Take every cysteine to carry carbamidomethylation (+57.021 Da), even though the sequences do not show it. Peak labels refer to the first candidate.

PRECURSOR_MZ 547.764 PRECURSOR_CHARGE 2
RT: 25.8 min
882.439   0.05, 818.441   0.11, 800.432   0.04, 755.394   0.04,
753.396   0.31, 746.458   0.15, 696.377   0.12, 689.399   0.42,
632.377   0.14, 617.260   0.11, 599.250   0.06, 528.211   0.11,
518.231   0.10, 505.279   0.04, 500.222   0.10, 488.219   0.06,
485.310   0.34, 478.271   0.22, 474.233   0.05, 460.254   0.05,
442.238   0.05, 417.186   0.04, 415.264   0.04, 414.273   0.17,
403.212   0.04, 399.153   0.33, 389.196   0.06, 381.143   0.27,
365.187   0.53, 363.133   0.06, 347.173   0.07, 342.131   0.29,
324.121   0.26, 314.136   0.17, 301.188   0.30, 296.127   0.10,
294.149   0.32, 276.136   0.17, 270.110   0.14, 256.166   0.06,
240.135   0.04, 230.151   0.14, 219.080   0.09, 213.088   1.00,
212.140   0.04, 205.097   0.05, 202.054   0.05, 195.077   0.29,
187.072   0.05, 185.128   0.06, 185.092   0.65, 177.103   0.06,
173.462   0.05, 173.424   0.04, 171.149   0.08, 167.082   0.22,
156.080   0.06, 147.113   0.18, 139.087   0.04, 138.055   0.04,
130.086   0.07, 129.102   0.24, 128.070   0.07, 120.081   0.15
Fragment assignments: y(1) (147.113); y(2) (294.149); y(3) (365.187); y(4) (478.271); y(6) (696.377); y(7) (753.396); y(8) (882.439); b(2) (213.088); b(3) (342.131); b(4) (399.153); b(6) (617.260); y(1)-H2O (129.102); y(1)-NH3 (130.086); y(2)-CH4SO (230.151); y(2)-H2O (276.136); y(3)-CH4SO (301.188); y(3)-H2O (347.173); y(4)-CH4SO (414.273); y(5)-CH4SO (485.310); y(6)-CH4SO (632.377); y(7)-CH4SO (689.399); y(8)-CH4SO (818.441); b(2)-H2O (195.077); b(3)-H2O (324.121); b(4)-H2O (381.143); b(5)-H2O (528.211); b(6)-H2O (599.250); a(1) (128.070); a(2) (185.092); a(3) (314.136); internal GF-CO (177.103); internal AI (185.128); internal GE (187.072); internal GF (205.097); internal AM[Oxidation] (219.080); internal AIA (256.166); Imm-F (120.081)
Best match: [Delta:H(2)C(2)]-EGEGFAIAM[Oxidation]K 0.80
Precursor neutral mass: 1093.513 Da

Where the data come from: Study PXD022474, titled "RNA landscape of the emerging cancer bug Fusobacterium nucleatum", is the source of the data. Organism of origin: Fusobacterium nucleatum subsp. nucleatum ATCC 23726. Recorded for this sample: strain: ATCC 23726. Enzyme: trypsin. Instrument: Orbitrap Fusion; fragmentation: HCD.